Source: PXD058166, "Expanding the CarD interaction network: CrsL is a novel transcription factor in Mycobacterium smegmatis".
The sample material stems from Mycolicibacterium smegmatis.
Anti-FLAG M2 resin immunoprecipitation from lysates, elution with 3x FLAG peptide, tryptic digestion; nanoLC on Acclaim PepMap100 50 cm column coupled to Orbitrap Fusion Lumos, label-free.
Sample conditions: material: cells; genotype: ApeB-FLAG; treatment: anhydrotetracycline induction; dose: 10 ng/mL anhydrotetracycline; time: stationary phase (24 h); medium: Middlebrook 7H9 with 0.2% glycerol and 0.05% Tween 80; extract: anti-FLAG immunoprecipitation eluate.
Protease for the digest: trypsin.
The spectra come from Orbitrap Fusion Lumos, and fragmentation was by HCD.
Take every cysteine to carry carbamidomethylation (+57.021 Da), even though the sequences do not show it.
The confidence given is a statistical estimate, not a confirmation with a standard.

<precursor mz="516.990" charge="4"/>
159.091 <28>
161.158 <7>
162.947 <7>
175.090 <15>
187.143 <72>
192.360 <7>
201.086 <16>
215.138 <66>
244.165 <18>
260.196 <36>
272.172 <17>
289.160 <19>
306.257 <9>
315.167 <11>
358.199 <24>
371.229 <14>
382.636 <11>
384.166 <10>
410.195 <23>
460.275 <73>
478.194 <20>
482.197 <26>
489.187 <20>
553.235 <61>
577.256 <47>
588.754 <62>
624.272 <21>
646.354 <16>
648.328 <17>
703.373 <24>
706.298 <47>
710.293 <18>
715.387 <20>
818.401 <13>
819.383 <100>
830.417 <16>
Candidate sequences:
1) KHGSDDDHAAAAADGWAEIK (0.90)
Modifications: none; Chemical formula: C87H129N27O32; Explained intensity: 40%; Bond coverage: 8 of 19; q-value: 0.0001; Order not fixed by the main ion series: K1-A9, A17-E18, I19-K20
Marked peaks: 159.09 is imm. W, 260.20 is y2, 315.17 is y5-NH3²⁺, 371.23 is y3-H2O, 460.28 is y4, 482.20 is b9²⁺, 553.24 is b11²⁺, 588.75 is b12²⁺, 624.27 is b13²⁺, 646.35 is y5, 703.37 is y6, 710.29 is b15²⁺, 818.40 is y7